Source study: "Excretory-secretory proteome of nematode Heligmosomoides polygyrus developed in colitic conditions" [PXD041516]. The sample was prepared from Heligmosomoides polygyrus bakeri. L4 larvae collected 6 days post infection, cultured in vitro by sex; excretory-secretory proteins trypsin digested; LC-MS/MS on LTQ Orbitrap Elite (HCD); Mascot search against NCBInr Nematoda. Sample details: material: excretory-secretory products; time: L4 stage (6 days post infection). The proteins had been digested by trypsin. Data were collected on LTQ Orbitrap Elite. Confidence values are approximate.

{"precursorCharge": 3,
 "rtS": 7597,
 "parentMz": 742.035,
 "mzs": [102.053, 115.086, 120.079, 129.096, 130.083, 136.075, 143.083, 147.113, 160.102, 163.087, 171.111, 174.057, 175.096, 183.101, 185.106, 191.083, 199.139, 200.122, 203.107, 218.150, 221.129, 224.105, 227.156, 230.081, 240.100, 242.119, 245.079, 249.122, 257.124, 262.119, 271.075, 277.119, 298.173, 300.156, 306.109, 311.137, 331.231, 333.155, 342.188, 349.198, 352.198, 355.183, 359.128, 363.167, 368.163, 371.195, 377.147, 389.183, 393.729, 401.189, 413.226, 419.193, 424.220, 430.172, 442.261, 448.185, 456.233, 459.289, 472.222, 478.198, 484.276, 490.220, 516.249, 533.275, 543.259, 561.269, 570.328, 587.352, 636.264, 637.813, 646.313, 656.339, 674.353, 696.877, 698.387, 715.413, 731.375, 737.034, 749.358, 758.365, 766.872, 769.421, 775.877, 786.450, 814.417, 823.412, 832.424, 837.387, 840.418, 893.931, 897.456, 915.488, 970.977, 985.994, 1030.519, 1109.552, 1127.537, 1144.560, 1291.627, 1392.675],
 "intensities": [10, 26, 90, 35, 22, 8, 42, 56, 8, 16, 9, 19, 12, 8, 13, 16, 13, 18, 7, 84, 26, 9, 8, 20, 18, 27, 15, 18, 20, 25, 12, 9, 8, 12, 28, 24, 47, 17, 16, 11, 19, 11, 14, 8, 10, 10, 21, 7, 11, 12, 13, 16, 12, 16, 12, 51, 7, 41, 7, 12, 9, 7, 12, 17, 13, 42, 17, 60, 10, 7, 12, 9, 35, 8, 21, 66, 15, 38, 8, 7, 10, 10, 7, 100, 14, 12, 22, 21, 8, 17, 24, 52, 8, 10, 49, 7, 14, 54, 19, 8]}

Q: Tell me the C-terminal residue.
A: Lysine (K).

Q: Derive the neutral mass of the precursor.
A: The m/z less the proton mass (1.00728), all multiplied by 3, is 2223.083 Da.

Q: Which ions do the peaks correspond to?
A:
147.113	y(1)+
218.150	y(2)+
331.231	y(3)+
459.289	y(4)+
587.352	y(5)+
715.413	y(6)+
786.450	y(7)+
393.729	y(7)++
915.488	y(8)+
1030.519	y(9)+
1144.560	y(10)+
1291.627	y(11)+
646.313	y(11)++
1392.675	y(12)+
775.877	y(14)++
143.083	b(2)+
333.155	b(3)+
448.185	b(4)+
561.269	b(5)+
674.353	b(6)+
731.375	b(7)+
832.424	b(8)+
442.261	y(4)-NH3+
570.328	y(5)-NH3+
698.387	y(6)-NH3+
769.421	y(7)-NH3+
1127.537	y(10)-NH3+
637.813	y(11)-NH3++
766.872	y(14)-H2O++
823.412	y(15)-H2O++
430.172	b(4)-H2O+
543.259	b(5)-H2O+
656.339	b(6)-H2O+
814.417	b(8)-H2O+
115.086	a(2)+
533.275	a(5)+
221.129	internal TF-CO
245.079	internal DE
249.122	internal TF
257.124	internal QQ
262.119	internal AW[+3.9949]
306.109	internal W[+3.9949]D
363.167	internal TFN
377.147	internal AW[+3.9949]D
419.193	internal W[+3.9949]DL
478.198	internal TFND
120.079	F immonium

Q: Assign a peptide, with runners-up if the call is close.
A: AAW[+3.9949]DLLGTTFNDEAQQQLAK 0.90

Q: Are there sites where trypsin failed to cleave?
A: None were missed.

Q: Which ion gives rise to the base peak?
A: m/z 786.450 = y(7)+; the last 7 residues (AQQQLAK), charge 1+.

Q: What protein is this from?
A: GLOBIN domain-containing protein (HPBE_LOCUS21819, A0A183GH14), residues 154 to 173.

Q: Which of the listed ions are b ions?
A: b2, b3, b4, b5, b6, b7 and b8.